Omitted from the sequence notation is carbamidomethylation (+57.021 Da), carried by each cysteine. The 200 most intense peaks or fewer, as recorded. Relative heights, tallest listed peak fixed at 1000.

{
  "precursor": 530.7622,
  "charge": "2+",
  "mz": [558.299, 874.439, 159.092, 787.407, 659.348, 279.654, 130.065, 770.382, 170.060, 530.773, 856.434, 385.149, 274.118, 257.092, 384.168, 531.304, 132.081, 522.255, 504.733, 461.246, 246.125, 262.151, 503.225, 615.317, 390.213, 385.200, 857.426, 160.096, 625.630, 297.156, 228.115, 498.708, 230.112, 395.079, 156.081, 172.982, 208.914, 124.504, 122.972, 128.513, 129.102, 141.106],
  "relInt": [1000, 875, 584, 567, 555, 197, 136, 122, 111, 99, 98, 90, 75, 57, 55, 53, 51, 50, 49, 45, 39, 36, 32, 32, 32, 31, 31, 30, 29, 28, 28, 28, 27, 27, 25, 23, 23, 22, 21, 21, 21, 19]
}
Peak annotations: 262.151 [y_2 +SR], 390.213 [y_3 +Q], 461.246 [y_4 +A], 558.299 [y_5 +P], 279.654 [y_5^2+], 659.348 [y_6 +T], 787.407 [y_7 +Q], 874.439 [y_8 +S], 274.118 [b_2 +WS], 503.225 [b_4 +QT], 770.382 [y_7-NH3], 385.200 [y_7-H2O^2+], 856.434 [y_8-H2O], 384.168 [b_3-H2O], 385.149 [b_3-NH3], 246.125 [a_2], 230.112 [internal QT], 297.156 [internal PAQ], 159.092 [immonium W], 160.096 [immonium W iso1]
Call: WSQTPAQSR
Confidence: 99%
Close rivals: none in contention
Mass error: +0.1 ppm
Matched intensity: 83%
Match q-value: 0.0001
Protein match: SID1 transmembrane family member 1-like isoform X1 (LOC113502501, A0A7E5WGR4)
Taxon: Trichoplusia ni

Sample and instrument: The study covers Spodoptera frugiperda and Trichoplusia ni. Recorded for this sample: strain: High Five; material: cells; extract: tryptic peptides, high pH reversed-phase prefractionated; method: MaxQuant Andromeda peak list, HCD FTMS. The digest was prepared with trypsin. The software merged each recognised isotope cluster into one peak at charge 1.